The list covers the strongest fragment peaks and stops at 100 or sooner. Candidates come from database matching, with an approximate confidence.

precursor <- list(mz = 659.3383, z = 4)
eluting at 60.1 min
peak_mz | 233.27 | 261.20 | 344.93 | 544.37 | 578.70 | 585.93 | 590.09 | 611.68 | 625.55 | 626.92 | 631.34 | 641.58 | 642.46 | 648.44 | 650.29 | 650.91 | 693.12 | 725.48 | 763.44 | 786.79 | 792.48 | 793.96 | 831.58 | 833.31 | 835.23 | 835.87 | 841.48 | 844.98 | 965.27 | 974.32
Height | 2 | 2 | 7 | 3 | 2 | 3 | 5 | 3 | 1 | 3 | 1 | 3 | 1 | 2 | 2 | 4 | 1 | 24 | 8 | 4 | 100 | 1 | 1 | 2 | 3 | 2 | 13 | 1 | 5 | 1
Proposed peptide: IFSNPEDVAGFGGKEIIGDERVER
How sure: 90%
Molecular formula: C115H180N32O39; Precursor mass error: +5.9 ppm; Bond coverage: 4 of 23; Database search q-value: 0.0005; Observed mass: 2633.324 Da; Order taken from the database: P5-R24
Assigned peaks: 725.48 y20 3+ | 763.44 y21 3+ | 792.48 y22 3+ | 841.48 y23 3+ | 261.20 b2

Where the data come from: Organism: Magallana gigas. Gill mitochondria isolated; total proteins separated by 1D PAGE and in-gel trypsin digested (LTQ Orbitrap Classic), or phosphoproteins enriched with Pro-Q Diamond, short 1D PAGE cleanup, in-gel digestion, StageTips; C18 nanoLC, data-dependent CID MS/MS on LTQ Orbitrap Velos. The sample: material: gill mitochondria. The digest was prepared with trypsin. Fragmentation technique: CID. Low-resolution MS/MS; allow 0.5 m/z on fragment masses.